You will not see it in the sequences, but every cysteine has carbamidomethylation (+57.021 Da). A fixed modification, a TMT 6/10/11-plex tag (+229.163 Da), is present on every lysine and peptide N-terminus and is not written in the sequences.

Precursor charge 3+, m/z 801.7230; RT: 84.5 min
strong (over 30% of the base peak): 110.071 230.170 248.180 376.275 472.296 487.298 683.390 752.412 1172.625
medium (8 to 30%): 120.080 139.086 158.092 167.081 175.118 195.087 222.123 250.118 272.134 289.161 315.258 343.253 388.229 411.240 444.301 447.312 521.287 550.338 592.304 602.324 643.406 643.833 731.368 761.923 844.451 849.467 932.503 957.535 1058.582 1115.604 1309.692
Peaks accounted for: y1 +R 175.118, y3 +GG 289.161, y4 +V 388.229, y5 +V 487.298, y6 +D 602.324, y7 +E 731.368, y8 +L 844.451, y9 +L 957.535, y10 +T 1058.582, y11 +G 1115.604, y12 +G 1172.625, y13 +H 1309.692, b1 +L 343.253, b2 +E 472.296, b4 +PN 683.390, y1-NH3 158.092, y3-NH3 272.134, b5-H3PO4 752.412, b6-H3PO4 849.467, a1 315.258, a2 444.301, internal HG 195.087, immonium H 110.071, whole tag 230.170
Top candidate: LEPNS[Phospho]PM[Oxidation]HGGTLLEDVVGGR (0.99)
Chemical formula: C96[13C]4H165N27[15N]O36PS | Precursor error: -1.3 ppm | Explained intensity: 76% | Bonds covered: 15 of 19 | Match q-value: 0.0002 | From protein: HAUS augmin-like complex subunit 6 (HAUS6, Q7Z4H7) | Observed mass: 2402.147 Da | Residues whose order the peaks leave open: P3-N4, S5-M7

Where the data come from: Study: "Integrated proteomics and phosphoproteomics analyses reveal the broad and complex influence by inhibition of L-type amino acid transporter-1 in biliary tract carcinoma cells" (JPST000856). Taxonomy: Homo sapiens. The sample: strain: HuCCT1; material: biliary tract cancer cells; extract: IMAC phosphopeptide enrichment. The proteins had been digested by trypsin. Spectrometer: Q Exactive.